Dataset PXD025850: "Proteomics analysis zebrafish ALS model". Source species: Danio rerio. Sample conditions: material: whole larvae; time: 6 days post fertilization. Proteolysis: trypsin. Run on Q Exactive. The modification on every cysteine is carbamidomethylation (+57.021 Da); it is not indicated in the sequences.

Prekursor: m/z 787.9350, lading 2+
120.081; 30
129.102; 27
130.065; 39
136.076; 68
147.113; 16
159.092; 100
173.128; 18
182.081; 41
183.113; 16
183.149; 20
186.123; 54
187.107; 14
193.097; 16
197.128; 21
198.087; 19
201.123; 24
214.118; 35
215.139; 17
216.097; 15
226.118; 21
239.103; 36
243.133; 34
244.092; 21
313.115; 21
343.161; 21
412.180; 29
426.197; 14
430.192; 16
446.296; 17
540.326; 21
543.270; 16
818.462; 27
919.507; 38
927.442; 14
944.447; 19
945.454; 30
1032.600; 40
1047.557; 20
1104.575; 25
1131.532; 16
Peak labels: y1-H2O+ (129.10) | y1+ (147.11) | a2+ (187.11) | b3+ (343.16) | b4-H2O+ (412.18) | b4+ (430.19) | y4+ (446.30) | y8+ (818.46) | y9+ (919.51) | y10+ (1032.60)
Plausible peptides:
* VDQSILTGESVSVIK	possible, 55%
* VDQSILTGESVSVLK	possible, 45%
The I/L forms fit the peaks equally well.
Precursor neutral mass: 1573.855 Da